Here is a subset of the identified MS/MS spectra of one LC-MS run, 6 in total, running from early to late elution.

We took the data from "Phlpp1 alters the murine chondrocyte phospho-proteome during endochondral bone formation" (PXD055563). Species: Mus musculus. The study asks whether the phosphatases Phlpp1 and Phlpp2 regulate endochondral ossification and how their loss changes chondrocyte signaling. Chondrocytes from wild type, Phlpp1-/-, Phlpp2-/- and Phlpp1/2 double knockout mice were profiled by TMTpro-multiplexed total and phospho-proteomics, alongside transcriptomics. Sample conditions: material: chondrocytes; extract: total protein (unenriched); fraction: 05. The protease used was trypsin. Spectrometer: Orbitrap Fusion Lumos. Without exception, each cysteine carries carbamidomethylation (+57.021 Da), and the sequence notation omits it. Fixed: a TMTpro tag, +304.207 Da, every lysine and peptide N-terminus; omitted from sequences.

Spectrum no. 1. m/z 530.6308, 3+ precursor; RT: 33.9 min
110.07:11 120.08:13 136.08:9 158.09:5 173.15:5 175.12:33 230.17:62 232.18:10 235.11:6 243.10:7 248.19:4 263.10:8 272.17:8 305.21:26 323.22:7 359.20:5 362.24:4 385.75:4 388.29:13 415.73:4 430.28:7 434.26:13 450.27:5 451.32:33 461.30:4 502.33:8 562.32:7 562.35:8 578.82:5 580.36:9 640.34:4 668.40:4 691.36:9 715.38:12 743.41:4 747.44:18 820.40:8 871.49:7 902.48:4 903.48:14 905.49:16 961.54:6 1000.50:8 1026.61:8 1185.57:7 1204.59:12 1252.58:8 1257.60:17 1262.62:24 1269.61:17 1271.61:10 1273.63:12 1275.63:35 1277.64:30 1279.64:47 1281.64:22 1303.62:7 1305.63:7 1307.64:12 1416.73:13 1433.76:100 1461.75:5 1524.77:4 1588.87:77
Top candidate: EQEEYKR
P(correct): 90%
Elemental formula: C57[13C]14H114N14[15N]4O22 | Mass error: -0.0 ppm | Matched intensity: 13% | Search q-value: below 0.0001
Fragment assignments: 136.08 = imm Y, 158.09 = y1-17, 175.12 = y1, 305.21 = tag ion, 385.75 = y3^2+, 434.26 = b1, 450.27 = y4^2+, 562.32 = b2, 578.82 = y6^2+, 691.36 = b3, 820.40 = b4

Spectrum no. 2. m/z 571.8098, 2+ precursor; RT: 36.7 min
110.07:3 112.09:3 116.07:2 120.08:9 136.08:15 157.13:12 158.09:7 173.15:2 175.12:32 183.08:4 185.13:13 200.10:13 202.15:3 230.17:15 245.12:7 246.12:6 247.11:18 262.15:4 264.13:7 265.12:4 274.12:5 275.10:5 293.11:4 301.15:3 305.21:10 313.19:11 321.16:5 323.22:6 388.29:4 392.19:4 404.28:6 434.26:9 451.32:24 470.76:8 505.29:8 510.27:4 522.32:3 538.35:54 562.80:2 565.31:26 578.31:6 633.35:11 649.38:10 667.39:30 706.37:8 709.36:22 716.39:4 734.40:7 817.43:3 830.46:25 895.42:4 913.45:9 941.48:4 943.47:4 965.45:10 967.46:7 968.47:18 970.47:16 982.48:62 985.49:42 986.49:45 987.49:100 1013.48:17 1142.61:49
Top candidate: EAQTFSR
P(correct): 90%
Elemental formula: C43[13C]7H80N12[15N]2O16 | Mass error: -0.2 ppm | Matched intensity: 22% | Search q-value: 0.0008 | From protein: Tyrosine-protein kinase BAZ1B (Baz1b, Q9Z277)
Fragment assignments: 112.09 = imm R-17, 120.08 = imm F, 158.09 = y1-17, 175.12 = y1, 245.12 = y2-17, 262.15 = y2, 305.21 = tag ion, 392.19 = y3-17, 434.26 = b1, 505.29 = b2, 510.27 = y4, 562.80 = prec-18^2+, 633.35 = b3, 709.36 = y6, 716.39 = b4-18, 734.40 = b4, 1142.61 = prec

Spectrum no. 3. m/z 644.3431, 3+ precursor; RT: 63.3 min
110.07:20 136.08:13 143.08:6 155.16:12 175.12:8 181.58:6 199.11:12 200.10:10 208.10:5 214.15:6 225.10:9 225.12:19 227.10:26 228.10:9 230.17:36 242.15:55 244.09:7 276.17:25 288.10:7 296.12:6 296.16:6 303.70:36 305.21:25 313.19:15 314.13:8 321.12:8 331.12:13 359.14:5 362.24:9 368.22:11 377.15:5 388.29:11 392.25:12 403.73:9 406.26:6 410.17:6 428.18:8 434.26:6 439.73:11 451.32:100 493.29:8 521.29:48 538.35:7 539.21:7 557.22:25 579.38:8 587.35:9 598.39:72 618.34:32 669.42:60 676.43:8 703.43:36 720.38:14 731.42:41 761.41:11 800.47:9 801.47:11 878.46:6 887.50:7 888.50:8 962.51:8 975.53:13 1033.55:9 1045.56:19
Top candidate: EQTGLEAHSLGLDTR
P(correct): 90%
Elemental formula: C75[13C]7H136N22[15N]2O29 | Mass error: -0.3 ppm | Matched intensity: 12% | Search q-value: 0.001 | From protein: Lanosterol synthase (Lss, Q8BLN5)
Fragment assignments: 110.07 = imm H, 175.12 = y1, 276.17 = y2, 305.21 = tag ion, 406.26 = a1, 434.26 = b1, 720.38 = b4, 761.41 = y7, 962.51 = b6, 1033.55 = b7

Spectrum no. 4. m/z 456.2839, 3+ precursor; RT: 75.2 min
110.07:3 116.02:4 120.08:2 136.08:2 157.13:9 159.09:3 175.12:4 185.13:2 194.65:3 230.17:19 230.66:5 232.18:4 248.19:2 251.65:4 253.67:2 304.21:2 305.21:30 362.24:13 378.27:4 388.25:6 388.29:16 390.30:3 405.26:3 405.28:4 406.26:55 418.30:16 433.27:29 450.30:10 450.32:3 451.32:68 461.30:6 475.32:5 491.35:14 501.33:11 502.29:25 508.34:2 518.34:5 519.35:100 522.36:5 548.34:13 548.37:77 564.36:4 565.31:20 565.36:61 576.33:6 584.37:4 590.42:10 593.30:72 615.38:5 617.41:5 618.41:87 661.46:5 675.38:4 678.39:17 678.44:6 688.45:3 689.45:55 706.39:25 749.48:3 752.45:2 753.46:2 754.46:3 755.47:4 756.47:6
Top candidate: GACLLPK
P(correct): 99%
Elemental formula: C49[13C]14H109N11[15N]4O15S | Mass error: -0.0 ppm | Matched intensity: 36% | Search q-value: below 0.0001 | From protein: Albumin (ALB, P02769)
Fragment assignments: 305.21 = tag ion, 362.24 = b1, 405.28 = a2, 433.27 = b2, 451.32 = y1, 548.37 = y2, 565.31 = a3, 593.30 = b3, 661.46 = y3, 678.39 = a4, 706.39 = b4
Likely co-fragmented peptide: TIVAINK (3+, m/z 456.30): 519.35 = b2, 565.36 = y2, 618.41 = b3, 678.44 = y3, 689.45 = b4, 749.48 = y4

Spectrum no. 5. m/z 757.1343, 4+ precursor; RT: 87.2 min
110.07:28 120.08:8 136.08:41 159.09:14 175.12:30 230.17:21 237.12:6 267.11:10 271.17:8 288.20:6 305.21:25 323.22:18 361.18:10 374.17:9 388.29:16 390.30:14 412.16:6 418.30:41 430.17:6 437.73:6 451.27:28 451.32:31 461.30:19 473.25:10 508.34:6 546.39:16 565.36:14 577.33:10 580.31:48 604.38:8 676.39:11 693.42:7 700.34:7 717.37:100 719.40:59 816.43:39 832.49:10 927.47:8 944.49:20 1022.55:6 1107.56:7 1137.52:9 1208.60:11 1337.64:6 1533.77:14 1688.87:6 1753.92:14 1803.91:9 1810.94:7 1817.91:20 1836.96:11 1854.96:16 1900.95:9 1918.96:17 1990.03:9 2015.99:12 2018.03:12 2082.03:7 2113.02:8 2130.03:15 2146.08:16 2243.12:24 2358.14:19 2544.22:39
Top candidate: IWDLNM(ox)ENRPVETYQVHEYLR
P(correct): 99%
Elemental formula: C129[13C]7H206N34[15N]2O40S | Mass error: -0.2 ppm | Matched intensity: 76% | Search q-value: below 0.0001 | From protein: Serine/threonine-protein phosphatase 2A 55 kDa regulatory subunit B alpha isoform (Ppp2r2a, Q6P1F6)
Fragment assignments: 110.07 = imm H, 136.08 = imm Y, 159.09 = imm W, 175.12 = y1, 267.11 = HE internal, 271.17 = y2-17, 288.20 = y2, 305.21 = tag ion, 390.30 = a1, 412.16 = HEY-18 internal, 418.30 = b1, 430.17 = HEY internal, 451.27 = y3, 580.31 = y4, 604.38 = b2, 700.34 = y5-17, 717.37 = y5, 719.40 = b3, 816.43 = y6, 832.49 = b4, 927.47 = y7-17, 944.49 = y7, 1107.56 = y8, 1208.60 = y9, 1337.64 = y10, 1533.77 = y12, 1688.87 = b11, 1753.92 = b12-64, 1803.91 = y14, 1817.91 = b12, 1854.96 = b13-64, 1900.95 = b13-18, 1918.96 = b13, 2015.99 = y16-64, 2018.03 = b14-64, 2082.03 = b14, 2130.03 = y17-64, 2146.08 = b15-64, 2243.12 = y18-64, 2358.14 = y19-64, 2544.22 = y20-64

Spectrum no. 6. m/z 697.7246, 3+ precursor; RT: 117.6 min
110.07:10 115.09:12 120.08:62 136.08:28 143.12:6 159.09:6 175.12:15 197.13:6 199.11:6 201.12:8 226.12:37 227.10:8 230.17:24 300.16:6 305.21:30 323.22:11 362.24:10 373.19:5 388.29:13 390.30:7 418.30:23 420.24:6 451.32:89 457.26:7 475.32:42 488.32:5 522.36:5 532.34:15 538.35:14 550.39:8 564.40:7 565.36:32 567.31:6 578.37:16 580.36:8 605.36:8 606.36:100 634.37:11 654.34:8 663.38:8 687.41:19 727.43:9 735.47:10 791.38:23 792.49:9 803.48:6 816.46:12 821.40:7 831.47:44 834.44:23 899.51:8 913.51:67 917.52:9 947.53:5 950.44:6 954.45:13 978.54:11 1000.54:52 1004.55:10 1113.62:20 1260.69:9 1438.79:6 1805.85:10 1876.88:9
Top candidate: LGMPQFLSPEAQSLLR
P(correct): 99%
Elemental formula: C88[13C]7H156N22[15N]2O26S | Mass error: +0.0 ppm | Matched intensity: 55% | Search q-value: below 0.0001 | From protein: Ribosomal protein S6 kinase alpha-3 (Rps6ka3, P18654)
Fragment assignments: 120.08 = imm F, 175.12 = y1, 199.11 = PE-28 internal, 201.12 = LS internal, 226.12 = PQ internal, 227.10 = PE internal, 305.21 = tag ion, 373.19 = PQF internal, 390.30 = a1, 418.30 = b1, 457.26 = y8^2+, 475.32 = b2, 488.32 = y4, 578.37 = a3, 606.36 = b3, 687.41 = y6, 803.48 = a5, 816.46 = y7, 831.47 = b5, 913.51 = y8, 978.54 = b6, 1000.54 = y9, 1113.62 = y10, 1260.69 = y11